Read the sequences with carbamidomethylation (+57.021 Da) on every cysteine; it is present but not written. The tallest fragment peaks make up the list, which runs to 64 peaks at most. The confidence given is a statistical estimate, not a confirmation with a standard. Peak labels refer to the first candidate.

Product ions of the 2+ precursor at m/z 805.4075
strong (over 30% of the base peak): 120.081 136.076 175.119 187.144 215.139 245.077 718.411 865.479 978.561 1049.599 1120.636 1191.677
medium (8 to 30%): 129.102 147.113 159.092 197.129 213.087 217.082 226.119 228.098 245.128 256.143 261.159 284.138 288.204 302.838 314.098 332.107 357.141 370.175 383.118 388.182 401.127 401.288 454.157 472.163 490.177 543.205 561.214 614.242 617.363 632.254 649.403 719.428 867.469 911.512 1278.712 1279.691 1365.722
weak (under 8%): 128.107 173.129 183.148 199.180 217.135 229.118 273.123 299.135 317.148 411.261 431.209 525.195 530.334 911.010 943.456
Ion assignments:
175.119: y1 +R
1120.636: y9
1278.712: y11 +AS
1365.722: y12 +S
245.077: b2 +ED
332.107: b3 +S
490.177: b5 +AS
314.098: b3-H2O
472.163: b5-H2O
217.082: a2
136.076: imm Y
ID: EDSASLLYEKEIGR
Conf.: 55%
Next best: EDSSALLYEKEIGR (confidence 35%)
These differ by one swap of neighbours.

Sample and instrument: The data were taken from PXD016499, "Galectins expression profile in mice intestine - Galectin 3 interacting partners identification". Sampled organism(s): Mus musculus. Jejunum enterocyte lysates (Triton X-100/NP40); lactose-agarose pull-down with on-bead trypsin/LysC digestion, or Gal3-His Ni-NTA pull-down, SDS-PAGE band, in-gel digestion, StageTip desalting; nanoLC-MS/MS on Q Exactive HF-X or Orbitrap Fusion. Sample details: strain: C57BL/6; material: jejunum enterocytes. The digesting enzyme was trypsin. Fragmentation | HCD.